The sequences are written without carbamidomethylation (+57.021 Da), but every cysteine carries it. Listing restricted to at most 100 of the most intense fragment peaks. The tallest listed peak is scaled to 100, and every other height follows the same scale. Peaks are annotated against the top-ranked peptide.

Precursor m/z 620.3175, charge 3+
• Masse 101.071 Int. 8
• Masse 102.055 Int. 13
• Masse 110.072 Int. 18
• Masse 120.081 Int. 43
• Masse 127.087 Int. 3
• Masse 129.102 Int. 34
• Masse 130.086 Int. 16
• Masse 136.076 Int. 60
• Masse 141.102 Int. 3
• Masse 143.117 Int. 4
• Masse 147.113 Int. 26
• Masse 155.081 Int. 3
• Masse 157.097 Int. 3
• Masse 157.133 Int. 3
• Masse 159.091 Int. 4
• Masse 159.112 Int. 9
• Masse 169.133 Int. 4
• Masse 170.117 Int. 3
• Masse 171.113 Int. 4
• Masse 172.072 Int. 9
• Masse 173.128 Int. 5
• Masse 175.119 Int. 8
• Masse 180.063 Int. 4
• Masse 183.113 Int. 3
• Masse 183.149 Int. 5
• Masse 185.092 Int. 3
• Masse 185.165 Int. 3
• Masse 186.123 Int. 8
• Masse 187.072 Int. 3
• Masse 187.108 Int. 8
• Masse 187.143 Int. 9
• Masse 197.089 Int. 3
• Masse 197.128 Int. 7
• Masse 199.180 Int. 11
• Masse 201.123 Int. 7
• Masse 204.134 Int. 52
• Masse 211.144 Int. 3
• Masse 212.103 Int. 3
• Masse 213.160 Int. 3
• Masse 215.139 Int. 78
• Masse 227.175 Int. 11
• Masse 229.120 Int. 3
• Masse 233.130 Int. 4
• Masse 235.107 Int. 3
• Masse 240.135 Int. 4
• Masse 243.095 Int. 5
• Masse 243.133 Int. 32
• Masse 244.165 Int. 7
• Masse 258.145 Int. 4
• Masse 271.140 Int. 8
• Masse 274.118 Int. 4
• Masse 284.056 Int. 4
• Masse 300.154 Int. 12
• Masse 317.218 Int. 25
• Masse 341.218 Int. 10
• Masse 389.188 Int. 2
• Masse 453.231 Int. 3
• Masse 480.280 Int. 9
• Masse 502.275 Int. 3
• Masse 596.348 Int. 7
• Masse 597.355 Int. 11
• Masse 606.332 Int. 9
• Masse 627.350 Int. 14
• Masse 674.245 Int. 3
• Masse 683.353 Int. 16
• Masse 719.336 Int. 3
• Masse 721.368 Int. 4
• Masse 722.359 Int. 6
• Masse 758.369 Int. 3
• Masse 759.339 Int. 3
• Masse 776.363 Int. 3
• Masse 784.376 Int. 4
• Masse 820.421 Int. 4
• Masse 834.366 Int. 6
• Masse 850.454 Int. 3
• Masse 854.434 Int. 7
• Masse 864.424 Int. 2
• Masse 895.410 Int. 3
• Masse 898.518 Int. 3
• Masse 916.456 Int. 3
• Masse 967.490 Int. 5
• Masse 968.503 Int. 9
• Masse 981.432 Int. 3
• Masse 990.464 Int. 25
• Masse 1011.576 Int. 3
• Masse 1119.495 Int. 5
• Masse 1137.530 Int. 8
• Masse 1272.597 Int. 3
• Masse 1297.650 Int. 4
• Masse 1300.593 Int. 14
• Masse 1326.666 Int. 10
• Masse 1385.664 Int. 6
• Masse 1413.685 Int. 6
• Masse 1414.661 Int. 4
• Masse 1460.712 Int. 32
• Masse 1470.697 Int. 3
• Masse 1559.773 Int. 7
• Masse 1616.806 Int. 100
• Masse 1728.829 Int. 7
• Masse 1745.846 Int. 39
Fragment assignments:
m/z 1616.806: y14
m/z 215.139: a2
m/z 136.076: imm(Y)
m/z 204.134: y2
m/z 120.081: imm(F)
m/z 1745.846: y15
m/z 129.102: y1-H2O
m/z 243.133: b2
m/z 1460.712: y12
m/z 147.113: y1
m/z 317.218: y3
m/z 130.086: y1-NH3
m/z 627.350: y5
m/z 102.055: imm(E)
m/z 300.154: b3
m/z 159.112: y3++
m/z 480.280: y4
m/z 187.108: y2-NH3
m/z 186.123: y2-H2O
m/z 1728.829: y15-NH3
m/z 201.123: internal-EV-CO
m/z 1559.773: y13
m/z 171.113: internal-LG
m/z 1297.650: y11
m/z 143.117: internal-LG-CO
m/z 229.120: internal-EV
m/z 187.072: internal-EG
m/z 157.097: internal-GV
m/z 864.424: y15-H2O++
Best hit: LEGVYNRGEVDFYLGK - 99%
Modified residues: none | Explained intensity: 62% | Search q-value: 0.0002 | Measured neutral mass: 1857.931 Da

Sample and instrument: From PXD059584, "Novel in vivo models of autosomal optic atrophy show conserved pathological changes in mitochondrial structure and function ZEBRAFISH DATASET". Sample origin: Danio rerio. Proteins were subjected to digestion with trypsin. Acquisition instrument: Q Exactive. Processing: isotope clusters collapsed and converted to charge 1; other peaks left as measured.